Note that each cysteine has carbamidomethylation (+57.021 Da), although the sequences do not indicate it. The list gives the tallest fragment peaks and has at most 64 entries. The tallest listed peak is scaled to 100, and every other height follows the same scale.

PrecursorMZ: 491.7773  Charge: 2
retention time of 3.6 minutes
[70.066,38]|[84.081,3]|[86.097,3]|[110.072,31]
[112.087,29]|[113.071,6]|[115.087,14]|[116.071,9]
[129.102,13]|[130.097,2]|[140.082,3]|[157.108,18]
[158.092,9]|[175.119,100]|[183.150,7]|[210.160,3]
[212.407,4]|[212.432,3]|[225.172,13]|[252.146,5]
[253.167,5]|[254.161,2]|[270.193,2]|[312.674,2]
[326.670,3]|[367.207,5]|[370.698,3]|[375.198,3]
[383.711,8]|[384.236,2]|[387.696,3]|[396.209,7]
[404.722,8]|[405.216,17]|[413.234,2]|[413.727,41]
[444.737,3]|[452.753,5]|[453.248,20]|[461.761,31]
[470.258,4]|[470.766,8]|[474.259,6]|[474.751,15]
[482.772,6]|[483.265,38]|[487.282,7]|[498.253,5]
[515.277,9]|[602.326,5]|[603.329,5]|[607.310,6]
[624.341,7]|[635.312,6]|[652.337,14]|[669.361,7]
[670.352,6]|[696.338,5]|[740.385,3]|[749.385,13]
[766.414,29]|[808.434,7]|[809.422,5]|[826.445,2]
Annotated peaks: {"175.119": "y1", "826.445": "y6", "413.727": "y6^2+", "270.193": "b2", "384.236": "b3", "515.277": "b4", "652.337": "b5", "326.670": "b5^2+", "808.434": "b6", "404.722": "b6^2+", "157.108": "y1-18", "158.092": "y1-17", "696.338": "y5-17", "809.422": "y6-17", "405.216": "y6-17^2+", "253.167": "b2-17", "367.207": "b3-17", "498.253": "b4-17", "635.312": "b5-17", "396.209": "b6-17^2+", "487.282": "a4", "624.341": "a5", "482.772": "p-18^2+", "483.265": "p-17^2+", "86.097": "immonium L/I", "110.072": "immonium H", "112.087": "immonium R-17"}
Peptide call: RLNMHRR, almost certain
PTMs: none
Formula: C39H71N19O9S
Explained intensity: 56%
Bonds covered: 6 of 6
Neutral mass: 981.540 Da

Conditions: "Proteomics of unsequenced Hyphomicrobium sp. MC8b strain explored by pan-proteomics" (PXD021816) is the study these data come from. Derived from Hyphomicrobium sp. MC8b. Conditions of this sample: strain: MC8b; material: cells; medium: mineral minimal medium; time: exponential phase; genome: PRJEB40967. The digest was prepared with trypsin. Note that the instrument was Q Exactive HF.